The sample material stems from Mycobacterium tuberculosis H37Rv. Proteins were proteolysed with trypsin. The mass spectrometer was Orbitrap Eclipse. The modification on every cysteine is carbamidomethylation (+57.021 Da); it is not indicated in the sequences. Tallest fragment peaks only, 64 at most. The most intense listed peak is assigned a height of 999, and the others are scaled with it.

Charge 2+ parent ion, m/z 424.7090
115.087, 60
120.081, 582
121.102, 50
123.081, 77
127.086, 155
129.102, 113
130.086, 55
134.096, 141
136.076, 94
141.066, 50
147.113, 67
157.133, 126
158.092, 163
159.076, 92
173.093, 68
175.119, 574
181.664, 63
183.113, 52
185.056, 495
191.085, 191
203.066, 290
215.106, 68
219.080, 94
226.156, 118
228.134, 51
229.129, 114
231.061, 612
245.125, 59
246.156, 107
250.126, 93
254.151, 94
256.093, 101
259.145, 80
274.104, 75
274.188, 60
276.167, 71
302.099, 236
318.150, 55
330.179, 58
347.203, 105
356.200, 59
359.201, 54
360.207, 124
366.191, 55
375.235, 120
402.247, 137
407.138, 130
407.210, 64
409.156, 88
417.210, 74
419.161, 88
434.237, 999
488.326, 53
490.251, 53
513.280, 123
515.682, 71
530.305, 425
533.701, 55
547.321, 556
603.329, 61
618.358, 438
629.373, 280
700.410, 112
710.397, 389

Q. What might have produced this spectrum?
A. DDALSTAR
Reliability: secure, 99%

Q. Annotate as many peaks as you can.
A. y1-NH3 at 158.092, internal TA at 173.093, y1 at 175.119, a2 at 203.066, y2-NH3 at 229.129, b2 at 231.061, y2 at 246.156, a3 at 274.104, b3 at 302.099, y3-NH3 at 330.179, y3 at 347.203, y4-NH3 at 417.210, y4 at 434.237, y5 at 547.321, y6 at 618.358

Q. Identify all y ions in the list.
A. y1, y2, y3, y4, y5 and y6.

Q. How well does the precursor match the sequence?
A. The expected m/z is 424.7091, making the error -0.1 ppm.

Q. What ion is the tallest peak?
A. Peak at m/z 434.237, assigned y4: the last 4 residues (STAR), charge 1+.